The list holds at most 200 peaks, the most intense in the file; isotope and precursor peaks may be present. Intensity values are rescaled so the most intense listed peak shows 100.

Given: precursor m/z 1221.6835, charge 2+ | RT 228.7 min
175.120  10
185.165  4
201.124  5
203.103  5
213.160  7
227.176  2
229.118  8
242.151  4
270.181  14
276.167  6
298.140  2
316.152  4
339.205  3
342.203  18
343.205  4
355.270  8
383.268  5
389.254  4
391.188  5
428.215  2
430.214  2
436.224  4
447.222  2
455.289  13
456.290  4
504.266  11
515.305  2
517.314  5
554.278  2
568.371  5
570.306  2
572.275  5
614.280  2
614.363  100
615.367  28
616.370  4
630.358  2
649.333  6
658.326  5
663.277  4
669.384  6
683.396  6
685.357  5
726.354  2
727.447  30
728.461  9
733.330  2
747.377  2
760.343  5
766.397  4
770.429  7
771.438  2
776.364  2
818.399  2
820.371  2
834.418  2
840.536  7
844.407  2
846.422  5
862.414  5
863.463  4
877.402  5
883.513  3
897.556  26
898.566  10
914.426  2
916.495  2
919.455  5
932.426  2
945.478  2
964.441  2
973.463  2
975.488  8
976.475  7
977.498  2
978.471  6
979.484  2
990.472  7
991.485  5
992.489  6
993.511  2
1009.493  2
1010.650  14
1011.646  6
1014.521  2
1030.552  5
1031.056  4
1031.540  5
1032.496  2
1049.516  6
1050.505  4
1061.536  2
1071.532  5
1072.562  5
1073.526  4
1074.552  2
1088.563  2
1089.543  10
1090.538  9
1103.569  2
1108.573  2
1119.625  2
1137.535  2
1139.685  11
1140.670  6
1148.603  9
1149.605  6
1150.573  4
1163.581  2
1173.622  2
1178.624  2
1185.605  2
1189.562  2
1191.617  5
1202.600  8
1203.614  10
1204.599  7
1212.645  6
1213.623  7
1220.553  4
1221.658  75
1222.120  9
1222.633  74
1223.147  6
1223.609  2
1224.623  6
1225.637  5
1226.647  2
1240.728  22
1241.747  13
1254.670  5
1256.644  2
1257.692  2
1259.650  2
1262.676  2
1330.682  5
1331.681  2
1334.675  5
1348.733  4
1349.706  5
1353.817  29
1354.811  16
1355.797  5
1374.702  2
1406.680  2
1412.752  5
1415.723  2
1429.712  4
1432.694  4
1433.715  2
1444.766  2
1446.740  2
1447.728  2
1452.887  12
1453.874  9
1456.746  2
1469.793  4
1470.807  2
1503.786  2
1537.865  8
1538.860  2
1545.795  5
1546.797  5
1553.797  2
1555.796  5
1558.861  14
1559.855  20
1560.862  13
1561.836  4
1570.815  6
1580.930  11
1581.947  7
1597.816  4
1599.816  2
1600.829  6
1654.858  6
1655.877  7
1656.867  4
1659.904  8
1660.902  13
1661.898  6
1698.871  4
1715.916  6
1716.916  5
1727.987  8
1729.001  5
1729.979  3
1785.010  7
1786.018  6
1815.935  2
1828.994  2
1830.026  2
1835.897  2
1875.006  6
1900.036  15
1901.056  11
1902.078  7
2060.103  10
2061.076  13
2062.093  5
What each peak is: y1 175.120, y2 276.167, y3 389.254, y5 517.314, y6 614.363, y7 727.447, y8 840.536, y9 897.556, y10 1010.650, y11 1139.685, y12 1240.728, y13 1353.817, y14 1452.887, y15 1580.930, y16 1727.987, y17 1785.010, y18 1900.036, y19 2060.103, y19++ 1030.552, b2 213.160, b3 270.181, b4 383.268, b6 658.326, b8 862.414, b9 990.472, b10 1089.543, b13 1432.694, b14 1545.795, b16 1715.916, b17 1828.994, b8-H2O 844.407, b9-NH3 973.463, b10-H2O 1071.532, b11-NH3 1185.605, b16-NH3 1698.871, a2 185.165, a4 355.270, a8 834.418, int(LL) 227.176, int(GAL) 242.151, int(LPGA) 339.205, y6 M+1 615.367, y6 M+2 616.370, y9 M+1 898.566, y10 M+1 1011.646, y19++ M+1 1031.056, b10 M+1 1090.538, y13 M+1 1354.811, b14 M+1 1546.797, y15 M+1 1581.947, b16 M+1 1716.916, y16 M+1 1729.001, y17 M+1 1786.018, y18 M+1 1901.056
Suggested sequence: VLGIC[Carbamidomethyl]N[Deamidated]GFQVLTELGLLPGALTR (confident, 99%)
Molecular formula: C110H184N28O32S
Precursor error: +7.1 ppm
Bond coverage: 20 of 22
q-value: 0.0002
Observed mass: 2441.352 Da
Residues the ladder does not order: V1-L2, G19-A20

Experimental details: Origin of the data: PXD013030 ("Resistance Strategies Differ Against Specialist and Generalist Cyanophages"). Protease used: trypsin. Which instrument and fragmentation? Q Exactive and HCD.